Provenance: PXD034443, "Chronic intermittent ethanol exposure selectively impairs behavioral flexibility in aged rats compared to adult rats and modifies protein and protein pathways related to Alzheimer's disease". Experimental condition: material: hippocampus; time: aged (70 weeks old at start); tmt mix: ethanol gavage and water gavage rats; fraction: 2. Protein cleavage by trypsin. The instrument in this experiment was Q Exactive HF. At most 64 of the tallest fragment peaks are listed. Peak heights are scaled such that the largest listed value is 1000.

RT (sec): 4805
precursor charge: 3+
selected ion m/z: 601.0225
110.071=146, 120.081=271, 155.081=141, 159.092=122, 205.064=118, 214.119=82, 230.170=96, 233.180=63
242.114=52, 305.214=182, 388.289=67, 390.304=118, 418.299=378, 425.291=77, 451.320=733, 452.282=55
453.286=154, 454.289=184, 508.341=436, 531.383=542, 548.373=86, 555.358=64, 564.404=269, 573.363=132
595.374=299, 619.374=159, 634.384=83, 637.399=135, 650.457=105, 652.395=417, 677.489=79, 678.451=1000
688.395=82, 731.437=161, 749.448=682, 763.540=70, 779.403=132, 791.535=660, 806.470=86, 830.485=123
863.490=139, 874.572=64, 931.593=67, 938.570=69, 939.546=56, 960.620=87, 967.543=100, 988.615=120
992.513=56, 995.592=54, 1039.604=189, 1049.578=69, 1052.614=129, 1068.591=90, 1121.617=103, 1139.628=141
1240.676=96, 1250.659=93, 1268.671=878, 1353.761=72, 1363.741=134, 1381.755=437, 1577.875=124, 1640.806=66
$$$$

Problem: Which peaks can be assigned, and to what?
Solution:
y1+ +K[TMTpro] 451.320
y2+ +G 508.341
y3+ +S 595.374
y4+ +G 652.395
y5+ +P 749.448
y6+ +G 806.470
y7+ +G 863.490
b1+ +[TMTpro]-I 418.299
b2+ +I 531.383
b3+ +F 678.451
b4+ +L 791.535
b5+ +M[Oxidation] 938.570
b6+ +G 995.592
b7+ +G 1052.614
y4-H2O+ 634.384
y5-H2O+ 731.437
y8-H2O+ 992.513
b5-CH4SO+ 874.572
b6-CH4SO+ 931.593
b7-CH4SO+ 988.615
a1+ 390.304
a3+ 650.457
a4+ 763.540
int. GP 155.081
int. M[Oxidation]G 205.064
int. PGS 242.114
imm. F 120.081
tag ion 305.214

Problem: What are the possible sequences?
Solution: {"[TMTpro]-IIFLM[Oxidation]GGPGSGK[TMTpro]": "99%"}